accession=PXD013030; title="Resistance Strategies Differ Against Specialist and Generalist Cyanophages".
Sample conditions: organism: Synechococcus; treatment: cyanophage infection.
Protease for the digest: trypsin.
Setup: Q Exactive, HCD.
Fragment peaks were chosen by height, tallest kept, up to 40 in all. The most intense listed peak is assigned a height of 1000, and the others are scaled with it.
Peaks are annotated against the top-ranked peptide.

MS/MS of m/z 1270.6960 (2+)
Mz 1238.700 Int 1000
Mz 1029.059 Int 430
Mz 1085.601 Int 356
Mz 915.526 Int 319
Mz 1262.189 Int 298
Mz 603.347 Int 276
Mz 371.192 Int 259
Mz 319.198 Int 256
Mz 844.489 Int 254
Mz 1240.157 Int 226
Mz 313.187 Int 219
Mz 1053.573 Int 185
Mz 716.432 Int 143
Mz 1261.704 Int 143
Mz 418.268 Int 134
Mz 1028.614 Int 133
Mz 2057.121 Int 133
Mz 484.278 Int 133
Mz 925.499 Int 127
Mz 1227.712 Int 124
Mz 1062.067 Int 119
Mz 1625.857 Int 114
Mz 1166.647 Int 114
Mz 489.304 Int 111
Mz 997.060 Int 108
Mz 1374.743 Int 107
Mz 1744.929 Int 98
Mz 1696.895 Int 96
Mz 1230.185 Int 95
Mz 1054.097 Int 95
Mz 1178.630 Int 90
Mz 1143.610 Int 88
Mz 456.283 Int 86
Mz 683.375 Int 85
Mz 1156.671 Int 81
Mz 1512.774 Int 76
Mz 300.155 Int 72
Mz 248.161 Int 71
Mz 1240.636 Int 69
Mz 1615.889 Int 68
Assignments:
248.161  y2
319.198  y3
418.268  y4
489.304  y5
603.347  y6
716.432  y7
844.489  y9
915.526  y10
1028.614  y11
1156.671  y12
1227.712  y13
1374.743  y14
1615.889  y16
1744.929  y17
2057.121  y20
1029.059  y20(2+)
1085.601  y21(2+)
1178.630  y23(2+)
371.192  b4
484.278  b5
925.499  b9
1166.647  b11
1512.774  b14
1625.857  b15
1696.895  b16
1062.067  b21(2+)
997.060  y20-CH4SO(2+)
456.283  a5
1238.700  parent-CH4SO(2+)
1262.189  parent-NH3(2+)
300.155  internal IAD
313.187  internal PSK
683.375  internal PSKEQL
Proposed peptide: AIADLPSKEQLM(+15.99)AQIAGAINAVATK (firm)
Calculated monoisotopic mass: 2539.3680 Da
Precursor error: +3.7 ppm
Explained intensity: 87%
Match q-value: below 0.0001
Measured neutral mass: 2539.377 Da
Order not shown by the fragments: A1-I2, A3-D4, P6-K8, Q10-L11, G17-A18, T24-K25